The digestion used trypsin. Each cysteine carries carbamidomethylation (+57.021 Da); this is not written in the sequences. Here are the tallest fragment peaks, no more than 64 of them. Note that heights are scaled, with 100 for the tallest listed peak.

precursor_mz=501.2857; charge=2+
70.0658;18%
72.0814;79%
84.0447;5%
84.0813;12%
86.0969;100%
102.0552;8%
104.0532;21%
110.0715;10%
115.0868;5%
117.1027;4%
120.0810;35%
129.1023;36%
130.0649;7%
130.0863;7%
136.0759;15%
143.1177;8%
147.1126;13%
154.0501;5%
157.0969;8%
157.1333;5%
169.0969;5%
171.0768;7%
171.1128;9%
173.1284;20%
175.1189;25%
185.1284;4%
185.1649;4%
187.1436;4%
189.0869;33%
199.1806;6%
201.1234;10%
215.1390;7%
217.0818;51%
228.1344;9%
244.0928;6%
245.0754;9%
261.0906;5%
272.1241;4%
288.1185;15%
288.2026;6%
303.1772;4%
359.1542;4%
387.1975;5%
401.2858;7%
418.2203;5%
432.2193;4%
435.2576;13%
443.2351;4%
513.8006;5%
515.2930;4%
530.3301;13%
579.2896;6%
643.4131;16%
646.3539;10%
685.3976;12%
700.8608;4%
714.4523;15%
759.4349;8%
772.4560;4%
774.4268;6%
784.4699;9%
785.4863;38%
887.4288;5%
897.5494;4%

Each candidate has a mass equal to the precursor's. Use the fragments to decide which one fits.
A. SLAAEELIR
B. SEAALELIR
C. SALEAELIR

The answer is B, SEAALELIR. Matched b and y ions stand at 5 for A, 10 for B and 4 for C.

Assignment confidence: high
Annotated peaks: y1 (175.1189), y2 (288.2026), y3 (401.2858), y4 (530.3301), y5 (643.4131), y6 (714.4523), y7 (785.4863), b2 (217.0818), b3 (288.1185), b4 (359.1542), a2 (189.0869), internal-EAA (272.1241), Imm-E-H2O (84.0447), Imm-L/I (86.0969), Imm-E (102.0552)